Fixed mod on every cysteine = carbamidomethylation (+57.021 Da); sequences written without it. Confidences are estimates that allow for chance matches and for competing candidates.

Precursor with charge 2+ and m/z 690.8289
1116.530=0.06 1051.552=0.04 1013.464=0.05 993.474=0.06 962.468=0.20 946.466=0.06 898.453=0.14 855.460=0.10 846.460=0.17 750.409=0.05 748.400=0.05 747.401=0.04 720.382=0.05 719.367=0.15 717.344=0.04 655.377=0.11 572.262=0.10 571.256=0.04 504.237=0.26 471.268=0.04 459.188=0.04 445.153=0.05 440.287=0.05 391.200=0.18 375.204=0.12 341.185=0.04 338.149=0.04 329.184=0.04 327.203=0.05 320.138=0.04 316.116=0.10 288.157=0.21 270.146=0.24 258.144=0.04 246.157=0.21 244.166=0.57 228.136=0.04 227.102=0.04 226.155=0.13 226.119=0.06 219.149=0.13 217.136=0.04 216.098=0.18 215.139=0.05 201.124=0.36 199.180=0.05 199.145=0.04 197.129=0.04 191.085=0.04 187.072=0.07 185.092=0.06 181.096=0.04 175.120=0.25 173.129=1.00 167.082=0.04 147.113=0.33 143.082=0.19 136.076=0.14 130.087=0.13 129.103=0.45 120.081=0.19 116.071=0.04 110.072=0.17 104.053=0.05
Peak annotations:
| m/z | ion |
|---|---|
| 147.113 | y1 |
| 244.166 | y2 |
| 391.200 | y3 |
| 719.367 | y6 |
| 962.468 | y8 |
| 201.124 | b2 |
| 288.157 | b3 |
| 129.103 | y1-H2O |
| 130.087 | y1-NH3 |
| 226.155 | y2-H2O |
| 327.203 | y3-CH4SO |
| 440.287 | y4-CH4SO |
| 655.377 | y6-CH4SO |
| 1116.530 | y10-CH4SO |
| 270.146 | b3-H2O |
| 173.129 | a2 |
| 216.098 | int. SQ |
| 329.184 | int. SQI |
| 104.053 | imm. M |
Interpretation: SLSMNESQIM[Oxidation]PK
How sure: high, 95%
Could also be: SLSM[Oxidation]NESQIMPK (very low, 5%)
PTMs: oxidation on M10 | Cleavages seen: 7 of 11 | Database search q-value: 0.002 | Protein: Fatty acid synthase subunit alpha (cel-1, V5IMT9) | Residues: 573-584 | Protein's organism: Neurospora crassa | Order not fixed by the main ion series: S1-L2, N5-E6, S7-I9

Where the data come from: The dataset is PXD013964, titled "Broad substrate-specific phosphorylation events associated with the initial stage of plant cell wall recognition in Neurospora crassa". The biological material was derived from Neurospora crassa. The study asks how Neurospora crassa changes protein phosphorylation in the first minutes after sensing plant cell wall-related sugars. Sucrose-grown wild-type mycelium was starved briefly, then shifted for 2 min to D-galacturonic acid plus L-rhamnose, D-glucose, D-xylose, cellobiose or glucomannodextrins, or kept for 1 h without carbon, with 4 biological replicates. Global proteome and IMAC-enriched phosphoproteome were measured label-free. Experimental condition: strain: FGSC 2489; genotype: wild type; medium: Vogel's salts, pre-grown on 2% sucrose; treatment: D-xylose; dose: 2 mM; time: 2 minute. Protease for the digest: trypsin. Instrument used: Q Exactive.